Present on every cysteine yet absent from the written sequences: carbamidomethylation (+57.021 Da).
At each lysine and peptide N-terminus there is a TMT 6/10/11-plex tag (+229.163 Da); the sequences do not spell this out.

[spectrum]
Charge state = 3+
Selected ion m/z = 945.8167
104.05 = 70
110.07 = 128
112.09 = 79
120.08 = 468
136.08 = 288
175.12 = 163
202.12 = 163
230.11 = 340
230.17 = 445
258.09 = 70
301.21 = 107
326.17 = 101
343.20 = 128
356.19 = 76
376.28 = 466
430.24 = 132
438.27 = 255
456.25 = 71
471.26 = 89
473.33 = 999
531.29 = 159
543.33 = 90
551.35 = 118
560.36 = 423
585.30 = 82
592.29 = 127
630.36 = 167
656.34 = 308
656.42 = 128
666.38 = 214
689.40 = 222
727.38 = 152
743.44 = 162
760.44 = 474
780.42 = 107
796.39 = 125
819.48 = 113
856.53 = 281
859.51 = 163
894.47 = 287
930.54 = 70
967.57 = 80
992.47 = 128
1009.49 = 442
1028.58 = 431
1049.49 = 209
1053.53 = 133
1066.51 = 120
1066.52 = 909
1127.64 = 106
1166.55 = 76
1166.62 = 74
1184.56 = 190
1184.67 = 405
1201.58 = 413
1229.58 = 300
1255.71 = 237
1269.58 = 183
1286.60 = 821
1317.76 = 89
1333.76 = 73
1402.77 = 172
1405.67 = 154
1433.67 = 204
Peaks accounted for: 175.12 [y1 +R], 430.24 [y4 +GPT], 531.29 [y5 +T], 630.36 [y6 +V], 743.44 [y7 +I], 856.53 [y8 +L], 1028.58 [y10 +GD], 1127.64 [y11 +V], 1184.67 [y12 +G], 1255.71 [y13 +A], 1402.77 [y14 +F], 301.21 [b1 +A], 438.27 [b2 +H], 551.35 [b3 +L], 666.38 [b4 +D], 780.42 [b5 +N], 894.47 [b6 +N], 1009.49 [b7 +D], 1066.51 [b8 +G], 1229.58 [b9 +Y], 1286.60 [b10 +G], 1433.67 [b11 +F], 356.19 [y3-NH3], 992.47 [b7-NH3], 1049.49 [b8-NH3], 1269.58 [b10-NH3], 1201.58 [a9], 1405.67 [a11], 110.07 [immonium H], 112.09 [immonium R-NH3], 120.08 [immonium F], 136.08 [immonium Y], 230.17 [intact tag]
Possible peptides:
1. AHLDNNDGYGFFAGVGDLIVTGPTR	0.99
Monoisotopic mass: 2834.4190 Da
Intensity explained: 55%
Bond coverage: 21 of 24
Protein match: Glycerate kinase (ttuD1, Q0K5R2)
Precursor neutral mass: 2834.428 Da
Residues whose order the peaks leave open: G16-D17, G22-T24

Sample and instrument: This one is from Cupriavidus necator H16. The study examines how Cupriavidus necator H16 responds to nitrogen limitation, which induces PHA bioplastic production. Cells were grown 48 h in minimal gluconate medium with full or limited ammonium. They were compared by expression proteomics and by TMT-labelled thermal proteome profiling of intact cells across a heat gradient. Protease for the digest: trypsin. Which instrument? Q Exactive. Multiply charged fragments may be listed at their singly charged m/z, since the data were charge-deconvoluted.